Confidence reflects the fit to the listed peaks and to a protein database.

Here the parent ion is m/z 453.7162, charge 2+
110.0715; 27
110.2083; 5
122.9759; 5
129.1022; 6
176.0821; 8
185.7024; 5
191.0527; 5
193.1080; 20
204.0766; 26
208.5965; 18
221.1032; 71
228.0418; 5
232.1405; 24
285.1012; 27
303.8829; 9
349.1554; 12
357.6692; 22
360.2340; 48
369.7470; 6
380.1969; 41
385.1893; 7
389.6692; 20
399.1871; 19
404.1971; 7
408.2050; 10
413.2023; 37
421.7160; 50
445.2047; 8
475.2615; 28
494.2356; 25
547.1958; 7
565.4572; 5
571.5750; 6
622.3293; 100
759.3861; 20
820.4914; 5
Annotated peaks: 360.2340 = y3; 475.2615 = y4; 622.3293 = y5; 759.3861 = y6; 380.1969 = y6²⁺; 285.1012 = b2; 547.1958 = b4; 129.1022 = y1-H2O; 221.1032 = b2-CH4SO; 421.7160 = precursor-CH4SO²⁺; 445.2047 = precursor-NH3²⁺; 110.0715 = imm(H)
What it could be:
#1 M(+15.99)HFDGRK (prob. 99%)
Mods: oxidation on M1
Monoisotopic mass: 905.4178 Da
Share of listed intensity explained: 58%
Bond coverage: 4 of 6
Protein's organism: Homo sapiens

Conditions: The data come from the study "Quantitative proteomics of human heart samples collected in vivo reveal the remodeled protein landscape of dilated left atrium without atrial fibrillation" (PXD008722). The sample under study is from Homo sapiens. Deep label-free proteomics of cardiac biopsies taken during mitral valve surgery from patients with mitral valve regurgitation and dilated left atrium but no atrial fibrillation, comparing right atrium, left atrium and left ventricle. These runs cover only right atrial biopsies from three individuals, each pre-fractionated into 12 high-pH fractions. Sample conditions: material: right atrium biopsy; clinical group: mitral valve regurgitation; fraction: 1. Proteolysis: trypsin. Fragmentation: HCD; instrument: Q Exactive.